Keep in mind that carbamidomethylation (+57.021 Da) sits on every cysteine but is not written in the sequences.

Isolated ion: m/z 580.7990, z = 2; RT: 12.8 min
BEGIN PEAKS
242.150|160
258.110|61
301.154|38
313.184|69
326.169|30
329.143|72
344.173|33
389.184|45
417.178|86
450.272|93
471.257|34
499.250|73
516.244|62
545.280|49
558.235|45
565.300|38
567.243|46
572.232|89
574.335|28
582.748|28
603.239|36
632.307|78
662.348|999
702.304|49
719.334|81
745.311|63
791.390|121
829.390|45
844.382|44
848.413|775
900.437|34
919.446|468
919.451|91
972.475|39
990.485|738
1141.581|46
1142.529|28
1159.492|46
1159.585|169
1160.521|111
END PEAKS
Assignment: AVAAGEPDGFVK (near certain)
Calculated mass: 1159.5873 Da; Explained intensity: 68%; Bonds covered: 8 of 11; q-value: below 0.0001; From protein: Dihydrolipoyl dehydrogenase (Amuc_1689, B2UM63); Species: Akkermansia muciniphila; Measured neutral mass: 1159.583 Da; Order not shown by the fragments: G9-K12
Interpreted peaks:
y6+	662.348
y8+	848.413
y10+	990.485
b3+	242.150
y7+	791.390
y4+	450.272
y9+	919.451
int. PDGF	417.178
b6+	499.250
int. AAGE	329.143
b4+	313.184
int. PDGFV	516.244
int. AGE	258.110
y11++	545.280
y10-H2O+	972.475
y5+	565.300
a6+	471.257

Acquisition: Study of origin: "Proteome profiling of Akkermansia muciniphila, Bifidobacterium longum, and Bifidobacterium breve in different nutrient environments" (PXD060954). Source species: Akkermansia muciniphila ATCC BAA-835. Sample details: strain: ATCC BAA-835; treatment: monoculture; medium: BHI base medium; material: cell pellet; time: 24 h. For digestion, trypsin was used. These spectra were measured on timsTOF Pro.